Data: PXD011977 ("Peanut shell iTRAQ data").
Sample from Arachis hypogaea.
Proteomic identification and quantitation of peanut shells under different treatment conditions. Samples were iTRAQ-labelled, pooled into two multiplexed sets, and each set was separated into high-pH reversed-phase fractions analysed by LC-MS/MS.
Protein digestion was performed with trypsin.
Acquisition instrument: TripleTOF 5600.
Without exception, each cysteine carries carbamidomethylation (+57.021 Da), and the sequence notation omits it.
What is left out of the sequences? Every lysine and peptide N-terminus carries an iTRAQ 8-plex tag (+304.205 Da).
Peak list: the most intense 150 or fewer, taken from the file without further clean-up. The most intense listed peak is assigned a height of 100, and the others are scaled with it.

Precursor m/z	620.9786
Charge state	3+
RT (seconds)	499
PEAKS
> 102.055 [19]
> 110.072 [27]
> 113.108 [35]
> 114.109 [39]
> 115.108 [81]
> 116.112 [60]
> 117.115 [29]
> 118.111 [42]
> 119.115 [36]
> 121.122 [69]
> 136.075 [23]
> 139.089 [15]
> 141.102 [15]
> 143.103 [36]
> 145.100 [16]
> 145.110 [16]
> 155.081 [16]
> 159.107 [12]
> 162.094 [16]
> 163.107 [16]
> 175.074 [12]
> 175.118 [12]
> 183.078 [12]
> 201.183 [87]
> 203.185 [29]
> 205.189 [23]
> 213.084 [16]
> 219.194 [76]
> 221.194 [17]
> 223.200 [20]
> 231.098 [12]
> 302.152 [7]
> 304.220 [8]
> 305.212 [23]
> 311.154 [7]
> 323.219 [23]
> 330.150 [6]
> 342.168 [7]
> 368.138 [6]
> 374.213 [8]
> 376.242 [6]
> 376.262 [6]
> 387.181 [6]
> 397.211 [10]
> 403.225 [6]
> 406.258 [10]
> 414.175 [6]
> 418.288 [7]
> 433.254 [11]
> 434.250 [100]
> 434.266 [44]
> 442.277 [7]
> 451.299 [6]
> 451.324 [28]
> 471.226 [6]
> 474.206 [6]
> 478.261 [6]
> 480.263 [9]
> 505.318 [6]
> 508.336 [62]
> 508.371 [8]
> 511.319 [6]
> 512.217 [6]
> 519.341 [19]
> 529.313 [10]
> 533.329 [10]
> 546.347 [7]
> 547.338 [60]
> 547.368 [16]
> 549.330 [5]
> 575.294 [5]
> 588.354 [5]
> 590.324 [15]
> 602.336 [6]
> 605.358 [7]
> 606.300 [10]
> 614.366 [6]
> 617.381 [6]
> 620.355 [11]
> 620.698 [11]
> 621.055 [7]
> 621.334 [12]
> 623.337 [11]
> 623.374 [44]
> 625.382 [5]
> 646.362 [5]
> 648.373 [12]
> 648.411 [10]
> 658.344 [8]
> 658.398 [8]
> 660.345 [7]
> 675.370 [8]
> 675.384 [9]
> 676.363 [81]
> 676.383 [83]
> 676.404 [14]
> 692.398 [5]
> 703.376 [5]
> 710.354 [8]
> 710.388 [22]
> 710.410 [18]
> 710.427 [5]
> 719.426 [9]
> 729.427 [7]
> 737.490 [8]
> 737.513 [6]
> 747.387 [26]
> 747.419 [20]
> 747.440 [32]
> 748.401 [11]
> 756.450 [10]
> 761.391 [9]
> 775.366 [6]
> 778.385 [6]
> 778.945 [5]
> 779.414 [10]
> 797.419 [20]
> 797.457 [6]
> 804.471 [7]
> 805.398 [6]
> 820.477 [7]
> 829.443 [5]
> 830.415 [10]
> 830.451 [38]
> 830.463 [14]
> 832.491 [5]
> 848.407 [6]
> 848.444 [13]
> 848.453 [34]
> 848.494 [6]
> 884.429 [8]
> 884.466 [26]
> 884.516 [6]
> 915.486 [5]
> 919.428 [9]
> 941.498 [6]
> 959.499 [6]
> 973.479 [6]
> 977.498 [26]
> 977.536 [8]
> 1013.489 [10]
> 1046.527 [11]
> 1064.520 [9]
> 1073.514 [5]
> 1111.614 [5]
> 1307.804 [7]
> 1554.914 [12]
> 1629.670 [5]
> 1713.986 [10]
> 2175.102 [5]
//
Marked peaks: y_1 +K (451.324) | y_2 +G (508.336) | y_3 +D (623.374) | y_4 +S (710.388) | y_5 +S (797.419) | y_6 +S (884.466) | y_7 +E (1013.489) | b_1 +E (434.250) | b_2 +L (547.338) | b_3 +E (676.383) | b_4 +A (747.419) | b_5 +T (848.453) | b_6 +E (977.498) | b_7 +S (1064.520) | y_3-H2O (605.358) | y_5-H2O (779.414) | b_5-H2O (830.451) | b_6-H2O (959.499) | b_7-H2O (1046.527) | a_1 (406.258) | a_2 (519.341) | a_3 (648.373) | E immonium (102.055) | intact tag (305.212) | reporter ion (113.108) | reporter ion (114.109) | reporter ion (115.108) | reporter ion (116.112) | reporter ion (117.115) | reporter ion (118.111) | reporter ion (119.115) | reporter ion (121.122)
Top candidate: ELEATESSSDGK
Match probability: 99%
Other possibilities: -
Calculated mass: 1859.9574 Da | Matched intensity: 43% | Protein: Core domain-containing protein (Ahy_A06g028205, A0A445CQN0) | Location: 130-141 | Stretches of unproven order: none